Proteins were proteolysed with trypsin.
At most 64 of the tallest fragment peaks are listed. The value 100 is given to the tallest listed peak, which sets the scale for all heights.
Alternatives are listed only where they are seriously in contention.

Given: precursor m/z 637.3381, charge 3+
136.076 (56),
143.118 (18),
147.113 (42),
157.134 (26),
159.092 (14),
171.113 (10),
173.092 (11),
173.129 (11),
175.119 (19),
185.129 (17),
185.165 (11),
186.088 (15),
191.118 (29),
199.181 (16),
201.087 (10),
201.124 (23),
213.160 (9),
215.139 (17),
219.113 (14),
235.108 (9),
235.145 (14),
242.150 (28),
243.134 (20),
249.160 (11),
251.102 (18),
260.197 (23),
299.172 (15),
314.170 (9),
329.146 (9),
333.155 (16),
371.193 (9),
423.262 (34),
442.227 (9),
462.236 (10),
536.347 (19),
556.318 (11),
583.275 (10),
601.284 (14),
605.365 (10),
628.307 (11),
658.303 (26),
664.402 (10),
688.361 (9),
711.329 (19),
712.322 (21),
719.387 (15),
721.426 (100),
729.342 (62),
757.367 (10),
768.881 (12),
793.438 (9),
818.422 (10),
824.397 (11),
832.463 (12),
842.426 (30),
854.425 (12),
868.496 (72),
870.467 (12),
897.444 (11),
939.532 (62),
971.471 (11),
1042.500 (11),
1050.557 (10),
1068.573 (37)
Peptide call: LQEATDALEAFGQIYLK
Probability: 0.99
Chemical formula: C87H136N20O28
Precursor error: +4.8 ppm
Fragment matches:
136.076 (56) imm Y,
143.118 (18) ?,
147.113 (42) y1,
157.134 (26) int AL-CO,
159.092 (14) ?,
171.113 (10) ?,
173.092 (11) int AT,
173.129 (11) ?,
175.119 (19) ?,
185.129 (17) int AL,
185.165 (11) ?,
186.088 (15) int GQ,
191.118 (29) int AF-CO,
199.181 (16) ?,
201.087 (10) int EA,
201.124 (23) ?,
213.160 (9) ?,
215.139 (17) int LE-CO,
219.113 (14) int AF,
235.108 (9) ?,
235.145 (14) ?,
242.150 (28) b2,
243.134 (20) int LE,
249.160 (11) ?,
251.102 (18) ?,
260.197 (23) y2,
299.172 (15) int GQI,
314.170 (9) int ALE,
329.146 (9) int QEA,
333.155 (16) int FGQ,
371.193 (9) b3,
423.262 (34) y3,
442.227 (9) b4,
462.236 (10) int GQIY,
536.347 (19) y4,
556.318 (11) ?,
583.275 (10) ?,
601.284 (14) ?,
605.365 (10) ?,
628.307 (11) ?,
658.303 (26) b6,
664.402 (10) y5,
688.361 (9) ?,
711.329 (19) b7-H2O,
712.322 (21) b7-NH3,
719.387 (15) ?,
721.426 (100) y6,
729.342 (62) b7,
757.367 (10) ?,
768.881 (12) ?,
793.438 (9) ?,
818.422 (10) ?,
824.397 (11) ?,
832.463 (12) ?,
842.426 (30) b8,
854.425 (12) ?,
868.496 (72) y7,
870.467 (12) ?,
897.444 (11) ?,
939.532 (62) y8,
971.471 (11) b9,
1042.500 (11) b10,
1050.557 (10) y9-H2O,
1068.573 (37) y9